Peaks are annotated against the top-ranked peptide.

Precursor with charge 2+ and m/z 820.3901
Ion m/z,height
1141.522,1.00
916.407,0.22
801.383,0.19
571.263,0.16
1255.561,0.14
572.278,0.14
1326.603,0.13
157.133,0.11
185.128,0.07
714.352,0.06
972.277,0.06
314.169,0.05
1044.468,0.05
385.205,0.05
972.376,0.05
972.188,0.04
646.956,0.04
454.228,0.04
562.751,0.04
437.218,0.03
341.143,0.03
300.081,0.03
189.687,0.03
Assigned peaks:
157.133 → a2
185.128 → b2
314.169 → b3
341.143 → int(PQD)
385.205 → b4
562.751 → y10-NH3++
571.263 → y10++
572.278 → y4
714.352 → y6
801.383 → y7
916.407 → y8
1044.468 → y9
1141.522 → y10
1255.561 → y11
1326.603 → y12
Shortlist: {"AIEANPQDSAAYFSR": "99%"}
Mods: none | Elemental formula: C71H106N20O25 | Theoretical neutral mass: 1638.7638 Da | Mass error: +1.1 ppm | Backbone bonds with an ion: 9 of 14 | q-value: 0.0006 | Protein match: Tetratricopeptide repeat protein (SS50377_12666, V6LRE4) | Protein positions: 537-551 | Taxon: Spironucleus salmonicida

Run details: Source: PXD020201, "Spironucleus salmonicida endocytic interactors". Taxon: Spironucleus salmonicida. Experimental condition: extract: native anti-HA co-immunoprecipitation eluate. Peptides were generated by digestion with trypsin. For these measurements the instrument was Orbitrap Fusion Lumos.